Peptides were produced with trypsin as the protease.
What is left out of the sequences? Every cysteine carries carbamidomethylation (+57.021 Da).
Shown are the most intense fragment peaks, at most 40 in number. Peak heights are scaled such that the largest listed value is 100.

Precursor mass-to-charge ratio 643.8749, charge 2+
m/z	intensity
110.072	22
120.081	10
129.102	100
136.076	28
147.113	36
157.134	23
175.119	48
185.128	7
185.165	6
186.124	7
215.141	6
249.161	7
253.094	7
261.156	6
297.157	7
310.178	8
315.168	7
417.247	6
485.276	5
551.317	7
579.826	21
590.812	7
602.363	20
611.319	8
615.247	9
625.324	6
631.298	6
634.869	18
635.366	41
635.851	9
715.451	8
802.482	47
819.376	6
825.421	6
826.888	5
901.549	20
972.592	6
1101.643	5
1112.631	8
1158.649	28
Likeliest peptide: KGEAVSIGKLER
Est. probability: 0.99
Alternatives: nothing close
Mods: none
Molecular formula: C55H99N17O18
Monoisotopic mass: 1285.7354 Da
Cleavages seen: 9 of 11
Residues whose order the peaks leave open: G8-K9, L10-E11
Peak identities: 175.119 -> y1, 186.124 -> b2, 297.157 -> b3-H2O, 315.168 -> b3, 417.247 -> y3, 485.276 -> b5, 551.317 -> y10 2+, 579.826 -> y11 2+, 602.363 -> y5, 634.869 -> p-H2O 2+, 635.366 -> p-NH3 2+, 715.451 -> y6, 802.482 -> y7, 901.549 -> y8, 972.592 -> y9, 1101.643 -> y10, 1112.631 -> b11, 1158.649 -> y11